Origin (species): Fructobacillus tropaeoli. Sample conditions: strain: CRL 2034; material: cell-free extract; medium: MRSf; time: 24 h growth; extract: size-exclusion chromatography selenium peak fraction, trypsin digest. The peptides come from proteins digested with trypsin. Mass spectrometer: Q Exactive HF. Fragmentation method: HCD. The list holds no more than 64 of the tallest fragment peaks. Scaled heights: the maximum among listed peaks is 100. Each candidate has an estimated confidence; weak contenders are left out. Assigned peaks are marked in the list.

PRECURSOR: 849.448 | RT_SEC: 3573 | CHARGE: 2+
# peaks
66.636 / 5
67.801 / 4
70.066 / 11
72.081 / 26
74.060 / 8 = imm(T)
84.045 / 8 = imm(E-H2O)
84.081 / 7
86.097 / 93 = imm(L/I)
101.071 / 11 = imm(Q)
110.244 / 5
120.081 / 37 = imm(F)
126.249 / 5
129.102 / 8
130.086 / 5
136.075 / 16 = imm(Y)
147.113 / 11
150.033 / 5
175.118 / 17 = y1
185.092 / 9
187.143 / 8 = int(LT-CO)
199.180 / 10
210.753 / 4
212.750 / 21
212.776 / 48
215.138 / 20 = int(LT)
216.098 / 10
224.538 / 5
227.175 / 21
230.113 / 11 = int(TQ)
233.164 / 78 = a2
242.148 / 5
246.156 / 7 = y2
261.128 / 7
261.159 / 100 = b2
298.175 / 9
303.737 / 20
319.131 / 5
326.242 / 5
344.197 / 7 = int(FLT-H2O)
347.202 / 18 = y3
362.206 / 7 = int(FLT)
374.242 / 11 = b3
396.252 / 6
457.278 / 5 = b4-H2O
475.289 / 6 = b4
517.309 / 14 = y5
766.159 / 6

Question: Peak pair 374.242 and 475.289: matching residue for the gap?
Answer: Observed 101.047, residue mass 101.048, matched to threonine (T).

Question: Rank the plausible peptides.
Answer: LFLTTQAENYGLTAR (firm, 99%)

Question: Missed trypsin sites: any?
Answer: Missed cleavages: none.

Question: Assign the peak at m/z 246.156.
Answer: The identity of the m/z 246.156 peak is y2: the last 2 residues (AR), charge 1+.

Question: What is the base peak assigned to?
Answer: m/z: 261.159 | Ion: b2 | Description: the first 2 residues (LF), charge 1+